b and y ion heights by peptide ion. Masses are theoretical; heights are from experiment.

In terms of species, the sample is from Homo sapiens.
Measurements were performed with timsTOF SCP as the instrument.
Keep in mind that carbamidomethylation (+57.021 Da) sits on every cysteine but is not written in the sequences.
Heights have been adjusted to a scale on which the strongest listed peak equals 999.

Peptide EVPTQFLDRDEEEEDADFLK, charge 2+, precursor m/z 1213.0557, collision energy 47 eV
522.292	999	y4
593.329	911	y5
702.346	930	b6
708.356	500	y6
837.399	333	y7
1095.484	999	y9

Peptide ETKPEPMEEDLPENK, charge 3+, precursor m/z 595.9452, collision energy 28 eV
231.098	175	b2
261.156	253	y2
300.671	169	y5^2
341.674	405	b6^2
390.198	215	y3
407.194	339	b7^2
422.706	129	y7^2
456.245	279	b4
471.715	385	b8^2
487.251	999	y4
536.237	55	b9^2
585.288	264	b5
593.750	462	b10^2
600.335	253	y5
601.274	313	y10^2
650.292	258	b11^2
682.341	247	b6
714.322	324	y12^2
715.362	258	y6
778.369	195	y13^2
813.381	215	b7
844.405	413	y7
942.424	385	b8
973.447	258	y8
1104.488	26	y9
1186.493	212	b10

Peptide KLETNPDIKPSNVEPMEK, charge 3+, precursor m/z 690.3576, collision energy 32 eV
242.186	496	b2
407.196	770	y3
504.249	648	y4
515.747	755	y9^2
568.819	183	b10^2
579.795	968	y10^2
586.320	427	b5
633.291	618	y5
636.337	755	y11^2
742.377	694	y13^2
783.412	755	b14^2
798.399	602	b7
799.398	473	y14^2
846.403	762	y7
897.459	999	b16^2
911.483	732	b8
914.443	656	y16^2
970.985	602	y17^2
1030.487	656	y9
1039.578	320	b9
1271.666	488	y11